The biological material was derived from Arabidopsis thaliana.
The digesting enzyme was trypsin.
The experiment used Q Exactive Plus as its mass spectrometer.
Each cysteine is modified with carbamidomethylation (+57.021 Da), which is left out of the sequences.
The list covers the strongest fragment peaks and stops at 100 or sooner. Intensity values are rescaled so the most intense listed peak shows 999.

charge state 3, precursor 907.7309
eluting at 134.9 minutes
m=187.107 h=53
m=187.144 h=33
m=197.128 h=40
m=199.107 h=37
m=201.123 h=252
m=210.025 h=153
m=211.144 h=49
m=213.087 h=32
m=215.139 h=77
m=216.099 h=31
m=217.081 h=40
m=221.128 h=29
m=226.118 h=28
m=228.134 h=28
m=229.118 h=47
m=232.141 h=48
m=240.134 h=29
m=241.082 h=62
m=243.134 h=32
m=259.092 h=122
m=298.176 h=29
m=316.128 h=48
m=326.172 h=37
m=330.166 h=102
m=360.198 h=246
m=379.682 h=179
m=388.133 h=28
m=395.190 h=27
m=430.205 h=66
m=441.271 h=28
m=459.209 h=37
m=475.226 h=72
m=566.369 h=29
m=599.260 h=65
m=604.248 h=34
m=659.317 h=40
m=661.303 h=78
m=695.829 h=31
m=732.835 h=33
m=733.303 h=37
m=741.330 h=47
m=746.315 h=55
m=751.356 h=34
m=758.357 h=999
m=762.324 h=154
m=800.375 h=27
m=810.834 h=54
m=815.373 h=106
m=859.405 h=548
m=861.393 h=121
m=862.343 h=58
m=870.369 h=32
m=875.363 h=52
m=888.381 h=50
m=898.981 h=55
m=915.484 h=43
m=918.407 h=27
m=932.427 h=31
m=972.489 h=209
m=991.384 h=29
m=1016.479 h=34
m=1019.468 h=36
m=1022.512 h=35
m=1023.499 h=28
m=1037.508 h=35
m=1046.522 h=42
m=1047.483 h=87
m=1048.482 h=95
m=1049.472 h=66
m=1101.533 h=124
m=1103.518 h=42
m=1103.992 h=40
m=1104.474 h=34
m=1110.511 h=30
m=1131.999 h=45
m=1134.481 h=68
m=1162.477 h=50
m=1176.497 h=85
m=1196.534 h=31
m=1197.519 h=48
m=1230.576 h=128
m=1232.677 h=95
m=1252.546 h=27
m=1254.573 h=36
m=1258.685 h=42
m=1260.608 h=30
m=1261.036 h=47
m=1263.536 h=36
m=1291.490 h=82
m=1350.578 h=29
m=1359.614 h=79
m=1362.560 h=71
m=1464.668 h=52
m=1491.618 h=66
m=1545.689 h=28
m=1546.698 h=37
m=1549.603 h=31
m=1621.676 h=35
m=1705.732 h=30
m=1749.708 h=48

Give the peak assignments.
y6 at 758.357; y7 at 859.405; b2 at 201.123; y3 at 360.198; y8 at 972.489; y6²⁺ at 379.682; y10 at 1230.576; y9 at 1101.533; int. EE at 259.092; b3 at 330.166; b10 at 1176.497; y11 at 1359.614; y5 at 661.303; int. IT at 215.139; y4 at 475.226; b12 at 1491.618; y7²⁺ at 430.205; int. EE-H2O at 241.082; b12²⁺ at 746.315; b13²⁺ at 810.834; b14²⁺ at 875.363; b8 at 888.381; y2 at 232.141; int. WE at 316.128; b14 at 1749.708; int. VE at 229.118; y20²⁺ at 1261.036; y18²⁺ at 1131.999; int. IT-H2O at 197.128; y12 13C at 1546.698; b4 at 459.209; int. TP at 199.107; b9 at 1016.479; int. IT-CO at 187.144; int. EI at 243.134; b8-H2O at 870.369; y13 at 1705.732; int. EEE at 388.133; y12 at 1545.689

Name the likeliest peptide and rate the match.
#1 TVEEGGWEKCWEEEITPWDQGR, secure